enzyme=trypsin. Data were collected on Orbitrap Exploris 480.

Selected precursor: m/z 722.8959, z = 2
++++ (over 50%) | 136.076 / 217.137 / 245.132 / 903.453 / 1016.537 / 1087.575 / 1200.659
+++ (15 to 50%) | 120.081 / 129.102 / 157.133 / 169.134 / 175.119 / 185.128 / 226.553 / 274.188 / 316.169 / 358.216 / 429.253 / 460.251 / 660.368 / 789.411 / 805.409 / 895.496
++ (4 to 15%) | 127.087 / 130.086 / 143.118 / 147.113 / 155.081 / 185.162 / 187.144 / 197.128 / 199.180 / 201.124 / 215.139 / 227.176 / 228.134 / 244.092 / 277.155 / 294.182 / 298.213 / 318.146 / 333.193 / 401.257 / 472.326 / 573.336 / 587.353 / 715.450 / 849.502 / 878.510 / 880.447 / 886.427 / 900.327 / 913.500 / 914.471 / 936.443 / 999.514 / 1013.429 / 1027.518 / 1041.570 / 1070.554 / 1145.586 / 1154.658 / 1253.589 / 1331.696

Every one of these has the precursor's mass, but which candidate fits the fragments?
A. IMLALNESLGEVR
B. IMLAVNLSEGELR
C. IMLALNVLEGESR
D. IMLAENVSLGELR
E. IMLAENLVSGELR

IMLALNESLGEVR, labeled A. b and y ions matched: 14 for A, 8 for B, 10 for C, 9 for D and 9 for E.

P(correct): 0.99
Ion assignments: 157.133 int. LA-CO; 175.119 y1; 185.128 int. LA; 201.124 int. SL; 217.137 a2; 228.134 int. LN; 244.092 int. NE; 245.132 b2; 274.188 y2; 298.213 int. LAL; 316.169 int. MLA; 358.216 b3; 401.257 a4; 429.253 b4; 460.251 y4; 573.336 y5; 660.368 y6; 789.411 y7; 886.427 y8-NH3; 903.453 y8; 999.514 y9-NH3; 1016.537 y9; 1070.554 y10-NH3; 1087.575 y10; 1200.659 y11; 1331.696 y12